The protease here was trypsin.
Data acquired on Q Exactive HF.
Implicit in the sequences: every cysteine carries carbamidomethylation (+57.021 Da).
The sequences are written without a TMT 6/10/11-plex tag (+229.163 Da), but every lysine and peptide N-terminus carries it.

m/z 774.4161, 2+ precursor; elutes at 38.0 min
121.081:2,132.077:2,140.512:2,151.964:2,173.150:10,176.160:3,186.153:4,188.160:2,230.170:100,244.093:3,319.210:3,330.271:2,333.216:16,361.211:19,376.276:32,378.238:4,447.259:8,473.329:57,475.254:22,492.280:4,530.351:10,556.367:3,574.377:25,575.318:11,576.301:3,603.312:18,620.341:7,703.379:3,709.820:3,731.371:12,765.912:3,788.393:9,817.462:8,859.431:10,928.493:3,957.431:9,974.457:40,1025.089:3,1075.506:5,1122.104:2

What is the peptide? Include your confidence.
MNQQGADTPK
Confidence: 99%

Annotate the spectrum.
230.170: cleaved tag
473.329: y2
974.457: b7
376.276: y1
574.377: y3
475.254: b2
361.211: b1
603.312: b3
333.216: a1
731.371: b4
575.318: a3
859.431: b6
788.393: b5
957.431: b7-NH3
447.259: a2
817.462: y6
1075.506: b8
703.379: a4
556.367: y3-H2O
928.493: y7-NH3
244.093: int. GAD

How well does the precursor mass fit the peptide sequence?
Compared with the calculated m/z (774.4162), the error amounts to -0.2 ppm.

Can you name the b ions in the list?
b1, b2, b3, b4, b5, b6, b7 and b8.